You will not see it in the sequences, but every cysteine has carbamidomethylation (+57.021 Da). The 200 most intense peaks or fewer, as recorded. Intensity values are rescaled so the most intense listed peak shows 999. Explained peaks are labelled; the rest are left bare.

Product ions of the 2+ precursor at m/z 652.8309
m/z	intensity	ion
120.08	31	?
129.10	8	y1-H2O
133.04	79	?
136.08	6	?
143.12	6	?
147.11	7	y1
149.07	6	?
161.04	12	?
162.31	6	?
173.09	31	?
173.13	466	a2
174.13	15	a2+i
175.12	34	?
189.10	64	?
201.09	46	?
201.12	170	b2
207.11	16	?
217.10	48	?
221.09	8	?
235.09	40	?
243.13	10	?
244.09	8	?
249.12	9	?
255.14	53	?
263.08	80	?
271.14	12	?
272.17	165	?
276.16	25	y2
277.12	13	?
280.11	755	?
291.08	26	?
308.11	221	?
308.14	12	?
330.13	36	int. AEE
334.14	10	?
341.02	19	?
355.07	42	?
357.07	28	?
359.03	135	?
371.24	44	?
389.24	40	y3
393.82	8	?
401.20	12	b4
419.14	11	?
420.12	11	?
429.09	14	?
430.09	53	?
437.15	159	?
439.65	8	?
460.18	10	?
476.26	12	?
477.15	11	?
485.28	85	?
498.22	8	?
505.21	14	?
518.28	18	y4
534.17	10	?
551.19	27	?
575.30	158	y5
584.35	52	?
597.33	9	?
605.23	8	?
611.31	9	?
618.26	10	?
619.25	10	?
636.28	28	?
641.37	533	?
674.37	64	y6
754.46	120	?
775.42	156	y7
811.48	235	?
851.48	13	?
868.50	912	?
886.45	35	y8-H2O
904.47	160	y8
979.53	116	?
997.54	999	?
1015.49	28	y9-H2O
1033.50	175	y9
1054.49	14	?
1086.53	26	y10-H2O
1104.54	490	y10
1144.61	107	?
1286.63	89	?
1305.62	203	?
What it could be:
1. SIAEETVGELEK (confidence 99%)
Molecular formula: C55H93N13O23
Calculated monoisotopic mass: 1303.6507 Da
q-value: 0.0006
Measured neutral mass: 1303.647 Da
Residues the ladder does not order: S1-I2
Likely co-fragmented peptide: CFEGGIGVNVPR/2 at m/z 652.82, with 175.12 -> y1; 272.17 -> y2; 308.11 -> b2; 371.24 -> y3; 437.15 -> b3; 485.28 -> y4; 551.19 -> b5; 584.35 -> y5; 641.37 -> y6; 754.46 -> y7; 811.48 -> y8; 868.50 -> y9; 997.54 -> y10; 1144.61 -> y11

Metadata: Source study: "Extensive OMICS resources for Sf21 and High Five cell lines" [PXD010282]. Species listed for the study: Spodoptera frugiperda and Trichoplusia ni. The sample: strain: High Five; material: cells; extract: tryptic peptides, high pH reversed-phase prefractionated; method: MaxQuant Andromeda peak list, HCD FTMS. The peptides come from proteins digested with trypsin. Processing: isotope clusters collapsed and converted to charge 1; other peaks left as measured.